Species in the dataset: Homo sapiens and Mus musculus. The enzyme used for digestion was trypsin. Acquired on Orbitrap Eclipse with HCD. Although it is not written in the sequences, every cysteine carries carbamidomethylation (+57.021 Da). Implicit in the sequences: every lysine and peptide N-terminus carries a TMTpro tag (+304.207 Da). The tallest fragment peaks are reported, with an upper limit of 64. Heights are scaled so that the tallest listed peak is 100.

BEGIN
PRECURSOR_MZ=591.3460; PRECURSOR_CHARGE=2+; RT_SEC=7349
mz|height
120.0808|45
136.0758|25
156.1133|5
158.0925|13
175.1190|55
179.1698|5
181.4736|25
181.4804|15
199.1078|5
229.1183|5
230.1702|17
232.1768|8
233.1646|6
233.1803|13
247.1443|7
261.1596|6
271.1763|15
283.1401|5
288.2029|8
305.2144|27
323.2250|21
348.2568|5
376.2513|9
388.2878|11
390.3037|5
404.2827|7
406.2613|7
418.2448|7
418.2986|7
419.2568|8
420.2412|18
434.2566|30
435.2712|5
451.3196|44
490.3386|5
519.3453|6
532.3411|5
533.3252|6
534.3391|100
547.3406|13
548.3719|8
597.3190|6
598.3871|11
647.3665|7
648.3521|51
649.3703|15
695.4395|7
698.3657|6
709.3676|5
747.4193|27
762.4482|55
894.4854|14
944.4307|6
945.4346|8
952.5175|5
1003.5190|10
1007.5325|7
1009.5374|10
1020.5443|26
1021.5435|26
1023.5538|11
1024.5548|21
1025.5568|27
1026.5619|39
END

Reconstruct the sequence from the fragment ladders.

The neutral mass calculated from the precursor m/z 591.3460 and charge 2+ is 1180.677 Da.

From a start of water plus a proton (19.018), the y ions read from the C-terminal end:
y1 175.1190: +156.1012 = R
y2 288.2029: +113.0839 = L/I
y3 435.2712: +147.0683 = F
y4 534.3391: +99.0679 = V
y5 649.3703: +115.0312 = D
y6 762.4482: +113.0779 = L/I
End of the y ladder to MH+: 419.24 = D with the terminal +304.21

The b-ion series, read from the N-terminus, with a start of 1.007 (one proton):
b1 420.2412: +419.2339 = D with the terminal +304.21
b2 533.3252: +113.0840 = L/I
b3 648.3521: +115.0269 = D
b4 747.4193: +99.0672 = V
b5 894.4854: +147.0661 = F
From the last b ion to the whole peptide (MH+ - H2O): 269.19 = a gap that may be L/I + R (this step gives no order)

The spectrum matches DLDVFLR, whose calculated mass is 1180.678 Da. Note that the steps do not separate L from I.

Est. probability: 99%
Annotated peaks: imm F 120.0808 | y1-17 158.0925 | y1 175.1190 | int. LD 229.1183 | int. FL-28 233.1646 | int. VF 247.1443 | int. FL 261.1596 | y2-17 271.1763 | y2 288.2029 | cleaved tag 305.2144 | y3-17 418.2448 | b1 420.2412 | y3 435.2712 | b2 533.3252 | y4 534.3391 | b3 648.3521 | y5 649.3703 | b4 747.4193 | y6 762.4482 | b5 894.4854